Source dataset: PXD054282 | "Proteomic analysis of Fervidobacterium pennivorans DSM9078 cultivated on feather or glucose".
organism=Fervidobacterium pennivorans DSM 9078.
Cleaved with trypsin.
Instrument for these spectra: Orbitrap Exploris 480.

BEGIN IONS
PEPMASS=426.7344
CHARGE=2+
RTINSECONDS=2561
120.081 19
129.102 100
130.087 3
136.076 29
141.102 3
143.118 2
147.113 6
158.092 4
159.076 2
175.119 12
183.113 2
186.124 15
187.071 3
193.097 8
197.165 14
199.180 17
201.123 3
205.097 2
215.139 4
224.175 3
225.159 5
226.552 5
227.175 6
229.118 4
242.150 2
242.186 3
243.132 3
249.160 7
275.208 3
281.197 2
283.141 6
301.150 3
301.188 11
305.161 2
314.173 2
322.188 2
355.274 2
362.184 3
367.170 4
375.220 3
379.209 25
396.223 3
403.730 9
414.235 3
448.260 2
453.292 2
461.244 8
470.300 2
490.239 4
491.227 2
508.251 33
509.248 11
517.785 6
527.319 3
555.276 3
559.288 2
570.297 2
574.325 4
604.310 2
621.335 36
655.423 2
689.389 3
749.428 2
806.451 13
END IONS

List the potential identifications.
{"YIQFPGK": 0.90}

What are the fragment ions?
129.102 (y1-H2O), 136.076 (Y immonium), 120.081 (F immonium), 186.124 (y2-H2O), 301.188 (y3), 249.160 (a2), 147.113 (y1), 689.389 (y6), 130.087 (y1-NH3), 448.260 (y4), 559.288 (y5-NH3)
Likely co-fragmented peptide: KLLDGKLEGFR (3+, m/z 425.92): 175.119 (y1), 242.186 (b2), 322.188 (y2), 379.209 (y3), 470.300 (b4), 508.251 (y4), 527.319 (b5), 621.335 (y5), 749.428 (y6), 806.451 (y7)